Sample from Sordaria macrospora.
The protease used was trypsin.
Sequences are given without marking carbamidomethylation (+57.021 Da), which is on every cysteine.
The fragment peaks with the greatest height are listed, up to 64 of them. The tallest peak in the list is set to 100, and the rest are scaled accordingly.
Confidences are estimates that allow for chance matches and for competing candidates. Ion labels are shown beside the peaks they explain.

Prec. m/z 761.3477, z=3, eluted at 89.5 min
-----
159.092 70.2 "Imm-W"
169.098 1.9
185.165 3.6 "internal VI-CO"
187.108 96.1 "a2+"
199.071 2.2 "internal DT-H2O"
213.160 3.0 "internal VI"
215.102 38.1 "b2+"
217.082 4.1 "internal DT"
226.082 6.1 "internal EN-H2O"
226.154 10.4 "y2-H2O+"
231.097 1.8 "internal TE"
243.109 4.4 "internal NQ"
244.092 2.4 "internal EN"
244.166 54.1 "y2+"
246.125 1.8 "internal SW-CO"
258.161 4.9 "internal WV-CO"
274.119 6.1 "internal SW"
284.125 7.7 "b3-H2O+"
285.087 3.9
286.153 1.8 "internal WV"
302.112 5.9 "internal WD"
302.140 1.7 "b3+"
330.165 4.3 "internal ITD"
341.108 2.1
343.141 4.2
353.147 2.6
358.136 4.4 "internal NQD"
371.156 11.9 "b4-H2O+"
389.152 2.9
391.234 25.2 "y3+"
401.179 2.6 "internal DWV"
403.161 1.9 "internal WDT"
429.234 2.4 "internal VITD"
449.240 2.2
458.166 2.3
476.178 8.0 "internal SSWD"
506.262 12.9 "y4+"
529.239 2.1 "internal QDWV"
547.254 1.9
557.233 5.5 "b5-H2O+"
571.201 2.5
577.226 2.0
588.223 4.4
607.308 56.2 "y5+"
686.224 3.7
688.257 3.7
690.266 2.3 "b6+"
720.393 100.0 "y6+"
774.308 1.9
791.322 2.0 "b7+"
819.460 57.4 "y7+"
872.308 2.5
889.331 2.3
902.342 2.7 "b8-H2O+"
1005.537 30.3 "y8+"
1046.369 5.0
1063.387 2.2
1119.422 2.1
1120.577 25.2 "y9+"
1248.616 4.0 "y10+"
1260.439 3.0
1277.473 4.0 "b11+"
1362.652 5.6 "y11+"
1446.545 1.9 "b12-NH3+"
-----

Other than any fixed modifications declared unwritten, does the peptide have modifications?
None to report.

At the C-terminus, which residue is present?
K (lysine).

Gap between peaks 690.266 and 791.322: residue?
The difference is 101.056, which corresponds to threonine (T), residue mass 101.048.

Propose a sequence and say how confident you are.
DVSSWDTENQDWVITDFPK
Chance of being right: 0.99